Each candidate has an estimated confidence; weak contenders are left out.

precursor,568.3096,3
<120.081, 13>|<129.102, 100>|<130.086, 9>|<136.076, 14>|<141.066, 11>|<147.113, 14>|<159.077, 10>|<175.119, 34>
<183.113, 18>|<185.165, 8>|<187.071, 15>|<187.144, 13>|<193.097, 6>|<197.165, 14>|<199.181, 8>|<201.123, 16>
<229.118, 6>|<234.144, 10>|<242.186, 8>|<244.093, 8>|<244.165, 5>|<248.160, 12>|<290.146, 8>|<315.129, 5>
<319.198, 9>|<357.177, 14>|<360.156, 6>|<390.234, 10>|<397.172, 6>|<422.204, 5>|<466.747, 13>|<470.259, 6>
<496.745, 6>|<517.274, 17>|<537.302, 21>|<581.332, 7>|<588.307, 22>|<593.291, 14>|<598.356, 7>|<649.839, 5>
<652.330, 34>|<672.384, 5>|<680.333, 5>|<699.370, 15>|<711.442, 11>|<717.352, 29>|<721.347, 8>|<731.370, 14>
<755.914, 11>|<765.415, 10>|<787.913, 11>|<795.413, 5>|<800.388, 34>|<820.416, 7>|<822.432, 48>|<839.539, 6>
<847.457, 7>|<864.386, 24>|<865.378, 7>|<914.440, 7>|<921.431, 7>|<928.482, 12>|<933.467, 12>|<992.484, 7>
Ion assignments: y1 175.119, b2 242.186, y2 290.146, internal VEQ 357.177, internal LVEQ 470.259, y8 2+ 496.745, y4 517.274, b5-NH3 581.332, y5 588.307, b5 598.356, y12-CH4SO 2+ 699.370, b6 711.442, y6 717.352, y12 2+ 731.370, y13-CH4SO 2+ 755.914, y13 2+ 787.913, y7-CH4SO 800.388, b7 839.539, y7 864.386, y8-CH4SO 928.482, y8 992.484
Ranking:
* KLVEQLKM[+15.9949]EANIDR	near certain, 99%
Formula: C72H127N21O24S
Precursor mass error: -0.8 ppm
Intensity explained: 35%
Bond coverage: 10 of 13
Protein: Guanine nucleotide-binding protein G(I)/G(S)/G(O) subunit gamma-2 (Gng2, P63213)
Residues: 14-27
Precursor neutral mass: 1701.907 Da
Residues the ladder does not order: V3-Q5, N11-I12
Further peaks fit a co-eluting peptide: ADQGLDFAATK (2+), giving y1 147.113, b2 187.071, y2 248.160, b3 315.129, y3 319.198, y4 390.234, y5 537.302, y6 652.330, y7 765.415, y8 822.432

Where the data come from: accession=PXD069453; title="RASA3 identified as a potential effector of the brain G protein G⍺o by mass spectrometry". Species sampled: Mus musculus. Sample details: material: whole brain lysate immunoprecipitate; treatment: anti-Gαo IP, GDP; dose: 100 µM nucleotide; extract: gel plug in-gel tryptic digest. Protein cleavage by trypsin. The measurements used Q Exactive Plus as the mass spectrometer and HCD for fragmentation.